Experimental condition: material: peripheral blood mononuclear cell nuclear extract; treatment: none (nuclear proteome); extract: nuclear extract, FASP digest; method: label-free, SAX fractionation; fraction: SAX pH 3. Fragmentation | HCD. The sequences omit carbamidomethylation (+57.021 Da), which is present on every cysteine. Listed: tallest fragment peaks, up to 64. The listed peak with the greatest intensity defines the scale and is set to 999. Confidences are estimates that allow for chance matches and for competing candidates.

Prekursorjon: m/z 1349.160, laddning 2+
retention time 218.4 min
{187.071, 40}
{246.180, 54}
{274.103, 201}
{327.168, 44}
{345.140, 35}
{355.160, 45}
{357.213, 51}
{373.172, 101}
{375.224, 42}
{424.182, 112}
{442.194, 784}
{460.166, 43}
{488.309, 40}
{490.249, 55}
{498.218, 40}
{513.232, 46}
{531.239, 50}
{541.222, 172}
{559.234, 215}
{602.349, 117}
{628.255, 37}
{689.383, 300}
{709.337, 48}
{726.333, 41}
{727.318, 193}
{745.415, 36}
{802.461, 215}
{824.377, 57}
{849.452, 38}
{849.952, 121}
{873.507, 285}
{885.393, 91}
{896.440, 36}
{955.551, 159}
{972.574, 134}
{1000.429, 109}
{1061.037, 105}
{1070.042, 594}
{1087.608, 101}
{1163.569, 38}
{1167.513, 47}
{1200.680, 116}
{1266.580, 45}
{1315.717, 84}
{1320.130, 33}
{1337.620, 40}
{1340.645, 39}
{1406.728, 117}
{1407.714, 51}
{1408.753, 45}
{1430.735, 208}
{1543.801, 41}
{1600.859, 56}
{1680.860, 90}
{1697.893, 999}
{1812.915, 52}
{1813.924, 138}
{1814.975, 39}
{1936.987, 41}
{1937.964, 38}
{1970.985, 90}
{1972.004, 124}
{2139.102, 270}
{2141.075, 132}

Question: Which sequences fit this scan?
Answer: SGEVGEPAGTDPGLDDLDVALSNLEVK 99%

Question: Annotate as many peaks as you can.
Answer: int(GE) 187.071, y_2 246.180, b_3 274.103, int(PAGT) 327.168, int(AGTD) 345.140, b_4-H2O 355.160, y_3-H2O 357.213, b_4 373.172, y_3 375.224, int(PAGTD) 442.194, y_4 488.309, int(PGLDD) 498.218, a_6 531.239, b_6-H2O 541.222, b_6 559.234, y_5 602.349, y_6 689.383, b_8 727.318, y_7 802.461, y_16 2+ 849.452, y_8 873.507, b_10 885.393, y_9-NH3 955.551, y_9 972.574, b_11 1000.429, y_21-H2O 2+ 1061.037, y_21 2+ 1070.042, y_10 1087.608, y_11 1200.680, y_12 1315.717, precursor-NH3 2+ 1340.645, y_13 1430.735, y_14 1543.801, y_15 1600.859, y_16-NH3 1680.860, y_16 1697.893, y_17 1812.915, y_19 1970.985, y_19 M+1 1972.004, y_21 2139.102

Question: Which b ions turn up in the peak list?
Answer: b3, b4, b6, b8, b10 and b11.